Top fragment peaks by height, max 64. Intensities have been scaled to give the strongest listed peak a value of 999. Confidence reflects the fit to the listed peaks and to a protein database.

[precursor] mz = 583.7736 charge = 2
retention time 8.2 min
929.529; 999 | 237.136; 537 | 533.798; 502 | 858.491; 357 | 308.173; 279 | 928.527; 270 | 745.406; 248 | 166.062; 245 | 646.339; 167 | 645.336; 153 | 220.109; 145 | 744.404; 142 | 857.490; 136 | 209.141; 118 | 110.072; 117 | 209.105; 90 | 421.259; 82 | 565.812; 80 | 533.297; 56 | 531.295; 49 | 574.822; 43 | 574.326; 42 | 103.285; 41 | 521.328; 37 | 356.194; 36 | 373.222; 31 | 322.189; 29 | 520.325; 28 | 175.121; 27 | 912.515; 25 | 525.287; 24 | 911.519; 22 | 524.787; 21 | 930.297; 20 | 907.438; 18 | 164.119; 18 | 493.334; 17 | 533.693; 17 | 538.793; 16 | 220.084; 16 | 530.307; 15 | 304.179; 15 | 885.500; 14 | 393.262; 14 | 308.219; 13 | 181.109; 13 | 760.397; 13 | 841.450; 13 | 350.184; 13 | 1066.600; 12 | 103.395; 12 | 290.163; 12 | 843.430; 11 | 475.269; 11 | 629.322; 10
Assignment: MQM[Oxidation]TEGIANR [medium] or M[Oxidation]QMTEGIANR [very low]
From protein: Methyl-accepting chemotaxis protein (MCP) signalling domain (DEACI_0168, A0A8S0Y064)
Protein positions: 1-10
Fragment assignments (best match):
175.121: y1
907.438: y8
530.307: y5
760.397: y7
843.430: y8-CH4SO
Looks chimeric with: VHALVNGTPTR, charge 2, m/z 582.83; its peaks: b2 237.136, b3 308.173, y3 373.222, b4 421.259, b5 520.325, y6 645.336, y7 744.404, y9 928.527

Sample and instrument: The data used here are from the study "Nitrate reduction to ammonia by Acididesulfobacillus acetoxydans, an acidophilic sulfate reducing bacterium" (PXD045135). Sampled organism(s): Acididesulfobacillus acetoxydans. Protein digestion was performed with trypsin. Instrument: Orbitrap Exploris 480; fragmentation: HCD.